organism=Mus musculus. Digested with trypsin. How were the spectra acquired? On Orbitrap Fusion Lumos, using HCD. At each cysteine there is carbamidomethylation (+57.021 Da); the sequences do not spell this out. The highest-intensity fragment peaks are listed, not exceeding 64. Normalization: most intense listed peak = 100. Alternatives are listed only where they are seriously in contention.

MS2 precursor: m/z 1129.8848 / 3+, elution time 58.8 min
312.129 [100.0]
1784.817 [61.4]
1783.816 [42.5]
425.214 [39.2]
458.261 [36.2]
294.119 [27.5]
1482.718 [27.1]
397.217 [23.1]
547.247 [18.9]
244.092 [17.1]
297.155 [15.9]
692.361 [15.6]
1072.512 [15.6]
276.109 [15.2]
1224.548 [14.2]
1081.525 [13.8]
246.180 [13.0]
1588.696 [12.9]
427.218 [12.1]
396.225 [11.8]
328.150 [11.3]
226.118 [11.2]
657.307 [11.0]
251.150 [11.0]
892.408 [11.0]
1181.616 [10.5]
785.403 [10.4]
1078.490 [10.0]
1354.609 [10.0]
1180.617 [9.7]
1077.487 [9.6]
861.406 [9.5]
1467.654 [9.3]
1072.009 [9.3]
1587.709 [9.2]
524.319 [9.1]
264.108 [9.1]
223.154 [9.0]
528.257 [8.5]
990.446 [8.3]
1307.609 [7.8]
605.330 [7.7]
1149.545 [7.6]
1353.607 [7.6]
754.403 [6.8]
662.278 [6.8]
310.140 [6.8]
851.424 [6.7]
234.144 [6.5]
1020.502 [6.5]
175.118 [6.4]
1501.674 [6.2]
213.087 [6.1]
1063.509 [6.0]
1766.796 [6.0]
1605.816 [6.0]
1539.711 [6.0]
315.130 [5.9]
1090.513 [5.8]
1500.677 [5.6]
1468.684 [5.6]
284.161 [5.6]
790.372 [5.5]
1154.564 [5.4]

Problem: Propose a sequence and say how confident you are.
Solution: SSHLPTEVTEKPQAVPVSFEFSEAKDENER - 99%

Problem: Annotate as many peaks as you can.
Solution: 175.12 -> y1, 547.25 -> y4, 662.28 -> y5, 790.37 -> y6, 861.41 -> y7, 990.45 -> y8, 1077.49 -> y9, 1224.55 -> y10, 1353.61 -> y11, 1500.68 -> y12, 1587.71 -> y13, 1783.82 -> y15, 892.41 -> y15^2+, 312.13 -> b3, 425.21 -> b4, 851.42 -> b8, 1081.53 -> b10, 1766.80 -> y15-17, 294.12 -> b3-18, 1063.51 -> b10-18, 397.22 -> a4, 223.15 -> internal HL-28, 226.12 -> internal PQ, 251.15 -> internal HL, 284.16 -> internal PVS, 297.16 -> internal PQA, 310.14 -> internal PTE-18, 328.15 -> internal PTE, 396.23 -> internal PQAV, 427.22 -> internal PTEV, 657.31 -> internal PTEVTE, 1078.49 -> y9 M+1, 1354.61 -> y11 M+1, 1501.67 -> y12 M+1, 1784.82 -> y15 M+1
Likely also present: DQAGEYECSAENDVSFPDVK/2 at m/z 1130.47, with 244.09 -> b2, 246.18 -> y2, 315.13 -> b3, 458.26 -> y4, 605.33 -> y5, 692.36 -> y6, 1020.50 -> y9, 1149.55 -> y10, 1307.61 -> y12